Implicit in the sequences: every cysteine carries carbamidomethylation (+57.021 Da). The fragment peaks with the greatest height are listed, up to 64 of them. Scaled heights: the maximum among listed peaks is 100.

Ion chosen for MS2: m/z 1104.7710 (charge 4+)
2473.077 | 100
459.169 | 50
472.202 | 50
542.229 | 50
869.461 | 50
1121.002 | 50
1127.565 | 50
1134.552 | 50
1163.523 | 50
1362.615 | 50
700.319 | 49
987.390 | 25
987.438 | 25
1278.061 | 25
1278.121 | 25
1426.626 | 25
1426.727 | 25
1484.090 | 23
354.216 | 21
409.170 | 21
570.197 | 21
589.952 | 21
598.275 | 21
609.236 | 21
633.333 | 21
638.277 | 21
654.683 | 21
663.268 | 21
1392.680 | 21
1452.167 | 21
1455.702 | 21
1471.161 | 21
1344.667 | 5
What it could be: {"QLDDDLYSAIDPLGNTLVFSNAENPFSSQHYSSPEEFLR": "about even, 60%"}
Explained peaks: 472.202 b4 | 570.197 b5-NH3 | 700.319 b6 | 1134.552 b10 | 1163.523 y20^2 | 1278.061 y22-NH3^2 | 1392.680 y11 | 2473.077 y21

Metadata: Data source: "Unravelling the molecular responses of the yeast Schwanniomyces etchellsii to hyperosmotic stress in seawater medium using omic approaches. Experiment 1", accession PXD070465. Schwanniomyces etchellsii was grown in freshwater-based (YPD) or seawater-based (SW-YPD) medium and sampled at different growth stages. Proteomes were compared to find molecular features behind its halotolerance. Conditions of this sample: organism: Schwanniomyces etchellsii; strain: CECT 11406; material: yeast cells. Protease used: trypsin. Mass spectrometer used: TripleTOF 6600+.